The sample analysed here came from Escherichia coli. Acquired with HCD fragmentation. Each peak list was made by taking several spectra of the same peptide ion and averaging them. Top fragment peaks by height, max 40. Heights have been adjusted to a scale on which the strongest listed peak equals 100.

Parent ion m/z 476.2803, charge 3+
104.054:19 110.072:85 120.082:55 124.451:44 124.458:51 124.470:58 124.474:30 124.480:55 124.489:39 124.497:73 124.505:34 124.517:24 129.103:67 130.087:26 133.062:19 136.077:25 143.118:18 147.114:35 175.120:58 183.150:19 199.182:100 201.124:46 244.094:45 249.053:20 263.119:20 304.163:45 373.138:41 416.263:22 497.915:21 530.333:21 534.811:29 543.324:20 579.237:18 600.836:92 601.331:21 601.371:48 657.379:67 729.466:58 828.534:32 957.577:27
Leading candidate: IIDQEVKALIER (0.99)
Modified residues: none
Monoisotopic mass: 1425.8191 Da
Protein: ATP-dependent zinc metalloprotease FtsH (ftsH, P0AAI3)
Location: 544-555
Species: Escherichia coli
Stretches of unproven order: none
Peak annotations:
104.054 19 ?
110.072 85 ?
120.082 55 ?
124.451 44 ?
124.458 51 ?
124.470 58 ?
124.474 30 ?
124.480 55 ?
124.489 39 ?
124.497 73 ?
124.505 34 ?
124.517 24 ?
129.103 67 ?
130.087 26 ?
133.062 19 ?
136.077 25 ?
143.118 18 ?
147.114 35 ?
175.120 58 y1
183.150 19 ?
199.182 100 a2
201.124 46 ?
244.094 45 ?
249.053 20 ?
263.119 20 ?
304.163 45 y2
373.138 41 int(DQE)
416.263 22 ?
497.915 21 ?
530.333 21 y4
534.811 29 y9-NH3++
543.324 20 y9++
579.237 18 ?
600.836 92 y10++
601.331 21 y10++ isotope
601.371 48 y5
657.379 67 y11++
729.466 58 y6
828.534 32 y7
957.577 27 y8